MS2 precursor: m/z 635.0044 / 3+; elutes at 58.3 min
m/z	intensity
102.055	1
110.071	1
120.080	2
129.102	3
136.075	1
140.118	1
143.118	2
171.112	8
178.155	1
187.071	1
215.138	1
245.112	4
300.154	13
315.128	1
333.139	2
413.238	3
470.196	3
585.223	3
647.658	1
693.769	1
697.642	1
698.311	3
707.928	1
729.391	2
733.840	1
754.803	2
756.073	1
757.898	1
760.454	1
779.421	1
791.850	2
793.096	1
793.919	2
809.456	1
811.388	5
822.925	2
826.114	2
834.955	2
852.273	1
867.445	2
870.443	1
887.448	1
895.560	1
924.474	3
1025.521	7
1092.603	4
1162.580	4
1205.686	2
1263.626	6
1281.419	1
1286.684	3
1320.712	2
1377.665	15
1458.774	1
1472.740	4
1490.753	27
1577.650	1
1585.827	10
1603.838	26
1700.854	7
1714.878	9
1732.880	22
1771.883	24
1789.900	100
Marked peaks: y3 = 333.14 | y4 = 470.20 | y5 = 585.22 | y6 = 698.31 | y7 = 811.39 | y8 = 924.47 | y9 = 1025.52 | y10 = 1162.58 | y11 = 1263.63 | y12 = 1377.67 | y13 = 1490.75 | y14 = 1603.84 | y15 = 1732.88 | y16 = 1789.90 | b2 = 171.11 | b3 = 300.15 | b4 = 413.24 | b10 = 1092.60 | b11 = 1205.69 | y2-H2O = 187.07 | y3-H2O = 315.13 | y13-H2O = 1472.74 | y14-H2O = 1585.83 | y15-H2O = 1714.88 | y16-H2O = 1771.88 | a2 = 143.12 | internal TL = 215.14 | imm. E = 102.06 | imm. H = 110.07
Assignment: IGEIINTHTLLLDHQDA - 99%
Mods: none
Calculated mass: 1901.9847 Da
Mass error: +3.5 ppm
Cleavages seen: 14 of 16
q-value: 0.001
Protein: Ras GTPase-activating-like protein IQGAP1 (IQGAP1, A0A3Q1MIB0)
Position in protein: 1299-1315

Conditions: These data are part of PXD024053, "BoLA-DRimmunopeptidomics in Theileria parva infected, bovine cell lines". Origin (species): Bos taurus. Measurement was carried out with no protease digestion.